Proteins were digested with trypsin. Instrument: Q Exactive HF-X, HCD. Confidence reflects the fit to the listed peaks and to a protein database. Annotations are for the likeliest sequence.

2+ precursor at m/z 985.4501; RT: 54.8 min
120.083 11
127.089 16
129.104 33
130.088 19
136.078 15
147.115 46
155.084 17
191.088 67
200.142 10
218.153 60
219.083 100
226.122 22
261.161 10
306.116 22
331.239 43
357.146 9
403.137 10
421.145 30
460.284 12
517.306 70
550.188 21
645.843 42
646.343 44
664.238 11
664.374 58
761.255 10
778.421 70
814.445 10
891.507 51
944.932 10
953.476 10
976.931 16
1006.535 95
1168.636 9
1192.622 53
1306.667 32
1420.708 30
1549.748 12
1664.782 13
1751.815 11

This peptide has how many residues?
Number of residues: 17.

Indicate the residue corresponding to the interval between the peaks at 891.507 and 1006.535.
The residue mass of aspartate (D) is 115.027, which matches the gap of 115.028.

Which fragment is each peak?
219.083 [b2]; 1006.535 [y9]; 778.421 [y7]; 517.306 [y5]; 191.088 [a2]; 218.153 [y2]; 664.374 [y6]; 1192.622 [y10]; 891.507 [y8]; 147.115 [y1]; 331.239 [y3]; 129.104 [y1-H2O]; 1306.667 [y11]; 421.145 [b4]; 1420.708 [y12]; 306.116 [b3]; 550.188 [b5]; 130.088 [y1-NH3]; 155.084 [b2-CH4SO]; 976.931 [precursor-NH3^2]; 1664.782 [y14]; 1549.748 [y13]; 460.284 [y4]; 1751.815 [y15]; 120.083 [immonium F]; 664.238 [b6]; 403.137 [b4-H2O]; 761.255 [b7-NH3]; 200.142 [y2-H2O]; 357.146 [b4-CH4SO]

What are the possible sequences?
M(ox)ASDENNWDLNFGEIAK
Estimated confidence: high
Close rivals: -